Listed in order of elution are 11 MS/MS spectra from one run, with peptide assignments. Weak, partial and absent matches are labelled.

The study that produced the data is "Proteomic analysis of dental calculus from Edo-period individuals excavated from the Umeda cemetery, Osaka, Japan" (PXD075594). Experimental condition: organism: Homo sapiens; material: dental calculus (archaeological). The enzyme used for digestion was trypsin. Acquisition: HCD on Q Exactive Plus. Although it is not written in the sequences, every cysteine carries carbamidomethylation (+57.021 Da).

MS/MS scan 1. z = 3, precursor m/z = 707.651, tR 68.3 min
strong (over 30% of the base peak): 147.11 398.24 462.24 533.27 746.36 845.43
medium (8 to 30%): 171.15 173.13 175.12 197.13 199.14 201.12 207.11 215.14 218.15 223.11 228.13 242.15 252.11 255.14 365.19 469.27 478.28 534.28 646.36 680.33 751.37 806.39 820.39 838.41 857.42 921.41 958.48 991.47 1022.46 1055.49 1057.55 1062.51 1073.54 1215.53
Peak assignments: 147.11 (y1+), 218.15 (y2+), 462.24 (y4+), 533.27 (y5+), 646.36 (y6+), 806.39 (y7+), 921.41 (y8+), 1022.46 (y9+), 252.11 (b2+), 365.19 (b3+), 478.28 (b4+), 680.33 (b6+), 751.37 (b7+), 838.41 (b8+), 201.12 (y2-NH3+), 223.11 (y4-NH3++), 820.39 (b8-H2O+), 228.13 (internal-NI)
Match: HNIISN(deam)ASCTTN(deam)CLAP(ox)MAK
Certainty: about even
Alternative assignments: HNIISN(deam)ASCTTN(deam)CLAPM(ox)AK (less likely)
Too few site-determining ions to place the modification firmly.

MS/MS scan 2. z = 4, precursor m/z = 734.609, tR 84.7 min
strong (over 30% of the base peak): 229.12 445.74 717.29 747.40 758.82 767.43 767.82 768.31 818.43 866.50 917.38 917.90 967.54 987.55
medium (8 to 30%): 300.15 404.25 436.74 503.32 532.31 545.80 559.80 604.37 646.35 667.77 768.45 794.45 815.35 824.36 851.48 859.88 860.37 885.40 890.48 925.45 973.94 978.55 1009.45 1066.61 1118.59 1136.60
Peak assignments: 532.31 (y5+), 646.35 (y6+), 747.40 (y7+), 818.43 (y8+), 860.37 (b8+), 667.77 (b12++), 717.29 (b13++), 767.82 (b14++), 824.36 (b15++), 859.88 (b16++), 973.94 (b18++), 1009.45 (b19++), 758.82 (b14-H2O++), 815.35 (b15-H2O++), 300.15 (internal-IAD)
Match: SM(ox)TSHRSGETEDVTIADLAVATNSGQIK picked at isotope +1
Certainty: highly likely
Modified residues: oxidation on M2 | Elemental formula: C119H200N36O48S | Matched intensity: 35% | Bond coverage: 12 of 27

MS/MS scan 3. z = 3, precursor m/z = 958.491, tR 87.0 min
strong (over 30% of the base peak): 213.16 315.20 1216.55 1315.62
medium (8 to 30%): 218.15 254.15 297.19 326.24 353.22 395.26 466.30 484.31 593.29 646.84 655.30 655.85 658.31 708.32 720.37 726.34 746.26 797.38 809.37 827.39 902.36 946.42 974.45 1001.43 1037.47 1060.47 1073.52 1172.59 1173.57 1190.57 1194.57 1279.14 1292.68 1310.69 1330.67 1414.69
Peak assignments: 218.15 (y2+), 315.20 (y3+), 593.29 (y5+), 708.32 (y6+), 809.37 (y7+), 946.42 (y8+), 1060.47 (y9+), 1216.55 (y11+), 1315.62 (y12+), 658.31 (y12++), 1414.69 (y13+), 1194.57 (y22++), 213.16 (b2+), 326.24 (b3+), 484.31 (b5+), 1310.69 (b13+), 655.85 (b13++), 1279.14 (b24++), 297.19 (y3-H2O+), 1037.47 (y19-H2O++), 395.26 (b4-H2O+), 466.30 (b5-H2O+), 1292.68 (b13-H2O+), 646.84 (b13-H2O++), 720.37 (b14-H2O++), 655.30 (internal-PAKNED)
Match: VIISAPAKNEDATFVVGVNHTDYDPAK picked at isotope +2
Certainty: almost certain
Modified residues: none | Elemental formula: C128H199N33O42 | Matched intensity: 74% | Bond coverage: 14 of 26

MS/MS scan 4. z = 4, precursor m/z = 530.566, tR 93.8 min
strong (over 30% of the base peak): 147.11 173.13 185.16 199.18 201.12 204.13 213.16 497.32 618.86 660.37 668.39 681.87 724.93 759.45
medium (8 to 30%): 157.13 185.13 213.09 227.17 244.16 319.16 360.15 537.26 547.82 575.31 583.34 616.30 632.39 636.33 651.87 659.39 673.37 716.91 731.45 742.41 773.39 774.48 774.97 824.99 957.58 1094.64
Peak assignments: 147.11 (y1+), 957.58 (y9+), 1094.64 (y10+), 547.82 (y10++), 583.34 (y11++), 618.86 (y12++), 668.39 (y13++), 724.93 (y14++), 824.99 (y16++), 213.16 (b2+), 659.39 (y13-H2O++), 185.16 (a2+)
Match: VLAGETVLVAAHGNSLRALVK picked at isotope +1
Certainty: almost certain
Modified residues: none | Elemental formula: C94H164N28O27 | Matched intensity: 36% | Bond coverage: 9 of 20

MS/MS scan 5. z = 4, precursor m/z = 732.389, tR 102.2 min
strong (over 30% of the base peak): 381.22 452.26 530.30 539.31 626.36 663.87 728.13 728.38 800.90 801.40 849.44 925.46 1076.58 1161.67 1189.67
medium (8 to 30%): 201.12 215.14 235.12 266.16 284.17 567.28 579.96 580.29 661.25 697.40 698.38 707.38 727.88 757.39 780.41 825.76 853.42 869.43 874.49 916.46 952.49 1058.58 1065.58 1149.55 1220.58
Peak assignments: none
Match: unknown

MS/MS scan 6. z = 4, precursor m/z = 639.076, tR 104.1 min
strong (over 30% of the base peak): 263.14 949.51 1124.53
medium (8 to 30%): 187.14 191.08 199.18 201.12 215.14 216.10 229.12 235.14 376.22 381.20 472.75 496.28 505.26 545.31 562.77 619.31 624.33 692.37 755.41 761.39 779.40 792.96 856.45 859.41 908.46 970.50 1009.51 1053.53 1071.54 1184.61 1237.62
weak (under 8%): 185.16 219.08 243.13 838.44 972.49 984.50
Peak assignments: 496.28 (y4+), 624.33 (y5+), 761.39 (y6+), 381.20 (y6++), 908.46 (y7+), 1009.51 (y8+), 505.26 (y8++), 1124.53 (y9+), 562.77 (y9++), 1237.62 (y10+), 619.31 (y10++), 219.08 (b2+), 859.41 (b7+), 972.49 (b8+), 838.44 (y14-H2O++), 191.08 (a2+)
Match: MSQLERNIETIIN(deam)TFHQYSVK picked at isotope +1
Certainty: highly likely
Modified residues: deamidation on N13 | Elemental formula: C112H178N30O36S | Matched intensity: 39% | Bond coverage: 10 of 20

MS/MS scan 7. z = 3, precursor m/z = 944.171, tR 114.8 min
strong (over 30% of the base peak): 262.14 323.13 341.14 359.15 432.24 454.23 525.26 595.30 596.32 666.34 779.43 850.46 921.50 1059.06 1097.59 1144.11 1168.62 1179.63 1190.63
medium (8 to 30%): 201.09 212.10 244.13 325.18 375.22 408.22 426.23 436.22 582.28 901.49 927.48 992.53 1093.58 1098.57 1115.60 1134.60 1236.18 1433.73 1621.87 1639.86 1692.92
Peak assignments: 262.14 (y2+), 375.22 (y3+), 432.24 (y4+), 595.30 (y5+), 666.34 (y6+), 779.43 (y7+), 850.46 (y8+), 921.50 (y9+), 992.53 (y10+), 1093.58 (y11+), 1190.63 (y12+), 1433.73 (y14+), 901.49 (y17++), 1059.06 (y20++), 1115.60 (y21++), 1144.11 (y22++), 1179.63 (y23++), 1236.18 (y24++), 201.09 (b2+), 359.15 (b4+), 1639.86 (b16+), 244.13 (y2-H2O+), 341.14 (b4-H2O+), 454.23 (b5-H2O+), 525.26 (b6-H2O+), 582.28 (b7-H2O+)
Match: EAGTIAGLTVDRIVNEPTAAALAYGLDK picked at isotope +1
Certainty: almost certain
Modified residues: none | Elemental formula: C124H205N33O42 | Matched intensity: 74% | Bond coverage: 19 of 27

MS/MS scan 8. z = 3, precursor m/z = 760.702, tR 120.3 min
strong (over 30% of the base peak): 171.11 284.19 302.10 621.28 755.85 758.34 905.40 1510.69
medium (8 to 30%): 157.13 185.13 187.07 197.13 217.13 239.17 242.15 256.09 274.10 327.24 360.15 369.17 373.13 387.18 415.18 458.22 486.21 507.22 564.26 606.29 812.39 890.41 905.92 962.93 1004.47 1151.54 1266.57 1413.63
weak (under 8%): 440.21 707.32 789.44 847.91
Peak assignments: 564.26 (y6+), 621.28 (y7+), 758.34 (y8+), 905.40 (y9+), 1004.47 (y10+), 1151.54 (y11+), 1266.57 (y12+), 1413.63 (y13+), 707.32 (y13++), 1510.69 (y14+), 755.85 (y14++), 812.39 (y15++), 847.91 (y16++), 962.93 (y18++), 171.11 (b2+), 284.19 (b3+), 185.13 (internal-LA), 187.07 (internal-AD), 242.15 (internal-GLA), 256.09 (internal-GSE-H2O), 274.10 (internal-GSE), 302.10 (internal-ADD), 360.15 (internal-PFD), 373.13 (internal-ADDA), 415.18 (internal-LADD), 507.22 (internal-PFDF), 606.29 (internal-PFDFV)
Match: LGLADDALPFDFVFHGGSGSEK picked at isotope +1
Certainty: almost certain
Modified residues: none | Elemental formula: C104H151N25O33 | Matched intensity: 82% | Bond coverage: 14 of 21

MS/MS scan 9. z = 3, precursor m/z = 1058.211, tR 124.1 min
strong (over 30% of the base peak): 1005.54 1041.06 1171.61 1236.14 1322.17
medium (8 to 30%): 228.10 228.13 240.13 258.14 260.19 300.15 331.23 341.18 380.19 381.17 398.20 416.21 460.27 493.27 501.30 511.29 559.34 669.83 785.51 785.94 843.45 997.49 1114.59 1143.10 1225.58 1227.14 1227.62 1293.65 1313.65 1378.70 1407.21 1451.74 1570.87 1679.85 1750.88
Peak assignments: 260.19 (y2+), 331.23 (y3+), 460.27 (y4+), 559.34 (y5+), 785.51 (y7+), 1570.87 (y14+), 785.94 (y14++), 843.45 (y15++), 1005.54 (y18++), 1041.06 (y19++), 1114.59 (y20++), 1143.10 (y21++), 1171.61 (y22++), 1236.14 (y23++), 1293.65 (y24++), 1322.17 (y25++), 1378.70 (y26++), 1407.21 (y27++), 258.14 (b3+), 416.21 (b5+), 1227.62 (y23-NH3++), 1313.65 (y25-NH3++), 240.13 (b3-H2O+), 341.18 (b4-H2O+), 398.20 (b5-H2O+), 511.29 (b6-H2O+), 228.13 (internal-NL), 300.15 (internal-ALD)
Match: GLSTGLGDEGGFAPNLDSNREALDLIVEAIK picked at isotope +1
Certainty: almost certain
Modified residues: none | Elemental formula: C137H223N37O49 | Matched intensity: 84% | Bond coverage: 18 of 30

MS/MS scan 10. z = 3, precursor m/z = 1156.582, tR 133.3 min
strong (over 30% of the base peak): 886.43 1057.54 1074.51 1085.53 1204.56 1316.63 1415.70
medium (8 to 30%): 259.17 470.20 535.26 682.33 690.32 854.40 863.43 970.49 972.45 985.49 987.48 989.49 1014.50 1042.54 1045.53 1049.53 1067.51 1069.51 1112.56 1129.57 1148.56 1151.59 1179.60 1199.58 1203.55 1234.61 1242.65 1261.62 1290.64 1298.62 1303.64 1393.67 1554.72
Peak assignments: 535.26 (y5+), 682.33 (y6+), 886.43 (y8+), 987.48 (y9+), 1074.51 (y10+), 1203.55 (y11+), 1316.63 (y12+), 1415.70 (y13+), 690.32 (b6+), 972.45 (b9+), 1085.53 (b10+), 1554.72 (b14+), 1298.62 (y12-H2O+), 863.43 (y16-NH3++), 1067.51 (b10-H2O+), 854.40 (b16-NH3++), 1057.54 (a10+), 470.20 (internal-PWGE), 1204.56 (y11+ M+1)
Match: AFAERDPANLPWGELGVDIVIESTGFFTDATK picked at isotope +1
Certainty: highly likely
Modified residues: none | Elemental formula: C158H236N38O50 | Matched intensity: 61% | Bond coverage: 12 of 31

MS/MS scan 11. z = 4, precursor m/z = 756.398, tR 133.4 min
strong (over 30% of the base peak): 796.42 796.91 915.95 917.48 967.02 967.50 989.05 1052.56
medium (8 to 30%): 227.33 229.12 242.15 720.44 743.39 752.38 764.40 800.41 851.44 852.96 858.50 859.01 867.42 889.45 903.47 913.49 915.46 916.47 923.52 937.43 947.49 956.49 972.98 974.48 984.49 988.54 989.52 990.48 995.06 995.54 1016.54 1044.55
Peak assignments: 990.48 (y9+), 796.42 (b15++), 852.96 (b16++), 917.48 (b17++), 967.02 (b18++), 1016.54 (b19++), 796.91 (b15++ M+1)
Match: IGRNYFRALVASGADLEVVAVNDLTDN(deam)K picked at isotope +1
Certainty: less likely
Alternative assignments: IGRNYFRALVASGADLEVVAVN(deam)DLTDNK picked at isotope +1 (less likely)